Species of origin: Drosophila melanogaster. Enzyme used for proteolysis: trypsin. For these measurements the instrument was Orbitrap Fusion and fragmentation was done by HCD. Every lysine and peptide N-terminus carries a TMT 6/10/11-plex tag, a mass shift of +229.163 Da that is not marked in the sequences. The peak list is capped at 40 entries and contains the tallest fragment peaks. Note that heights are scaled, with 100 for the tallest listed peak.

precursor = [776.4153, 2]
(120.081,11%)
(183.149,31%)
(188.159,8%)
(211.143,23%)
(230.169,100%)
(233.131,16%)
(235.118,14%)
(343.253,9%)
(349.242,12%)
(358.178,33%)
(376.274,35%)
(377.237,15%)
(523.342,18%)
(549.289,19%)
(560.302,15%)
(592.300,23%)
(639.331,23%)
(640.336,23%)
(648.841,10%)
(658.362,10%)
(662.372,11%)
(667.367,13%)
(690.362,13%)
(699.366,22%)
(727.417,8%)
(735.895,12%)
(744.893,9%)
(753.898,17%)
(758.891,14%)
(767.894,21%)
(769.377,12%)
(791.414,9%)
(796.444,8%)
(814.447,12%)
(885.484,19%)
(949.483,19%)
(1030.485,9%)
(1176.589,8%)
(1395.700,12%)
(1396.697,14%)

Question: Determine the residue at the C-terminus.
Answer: Lysine, i.e. K.

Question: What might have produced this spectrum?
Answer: FFDEFNFK, 95%

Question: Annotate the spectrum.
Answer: 376.274 is y1; 523.342 is y2; 377.237 is b1; 639.331 is b3; 349.242 is a1; 767.894 is precursor-NH3^2; 120.081 is Imm-F; 230.169 is intact tag

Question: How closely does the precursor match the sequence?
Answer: We calculate m/z 776.4160, so the error is -0.9 ppm.

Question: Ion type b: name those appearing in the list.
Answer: b1 and b3.

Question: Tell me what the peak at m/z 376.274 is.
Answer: The signal at m/z 376.274 is annotated y1: the last residue (K), charge 1+.

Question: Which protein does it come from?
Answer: Uncharacterized protein, isoform A (Dmel\CG10254, Q9XZ32), residues 799 to 806 (shared; other genes: 1).